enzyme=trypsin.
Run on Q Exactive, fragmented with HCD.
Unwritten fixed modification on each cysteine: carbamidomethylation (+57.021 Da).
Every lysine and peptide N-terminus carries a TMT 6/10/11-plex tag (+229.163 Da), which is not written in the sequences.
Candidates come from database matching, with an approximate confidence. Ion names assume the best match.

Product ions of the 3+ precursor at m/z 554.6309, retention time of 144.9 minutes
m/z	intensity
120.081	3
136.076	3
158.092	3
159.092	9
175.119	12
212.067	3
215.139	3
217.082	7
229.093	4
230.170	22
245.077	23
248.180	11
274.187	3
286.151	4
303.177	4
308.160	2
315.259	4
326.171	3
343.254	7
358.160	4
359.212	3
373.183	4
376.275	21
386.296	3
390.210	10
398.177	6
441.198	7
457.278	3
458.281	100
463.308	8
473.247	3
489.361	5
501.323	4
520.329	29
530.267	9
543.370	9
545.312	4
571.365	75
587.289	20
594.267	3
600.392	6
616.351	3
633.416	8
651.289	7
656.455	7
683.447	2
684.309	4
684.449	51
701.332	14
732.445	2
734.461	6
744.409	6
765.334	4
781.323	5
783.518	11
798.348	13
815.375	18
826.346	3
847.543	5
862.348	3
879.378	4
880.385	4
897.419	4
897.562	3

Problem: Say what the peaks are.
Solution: y1 at 175.119 | y2 at 303.177 | y3 at 390.210 | y5 at 594.267 | y6 at 651.289 | y7 at 765.334 | y8 at 879.378 | b1 at 343.254 | b2 at 458.281 | b3 at 571.365 | b4 at 684.449 | b5 at 783.518 | b6 at 897.562 | y1-NH3 at 158.092 | y2-NH3 at 286.151 | y3-NH3 at 373.183 | y4-CH4SO at 473.247 | y5-CH4SO at 530.267 | y6-CH4SO at 587.289 | y7-CH4SO at 701.332 | y8-CH4SO at 815.375 | y8-NH3 at 862.348 | a1 at 315.259 | a3 at 543.370 | a4 at 656.455 | internal-NN at 229.093 | tag ion at 230.170 | y8 M+1 at 880.385

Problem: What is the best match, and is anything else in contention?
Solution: IDILVNNGGM(ox)SQR (0.99)

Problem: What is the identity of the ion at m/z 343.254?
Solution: m/z 343.254 is identified as b1, representing the first residue (I), charge 1+.

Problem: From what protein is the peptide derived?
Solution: Dehydrogenase/reductase SDR family member 7 (DHRS7, Q9Y394), residues 132 to 144.

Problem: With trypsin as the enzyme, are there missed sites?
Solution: No.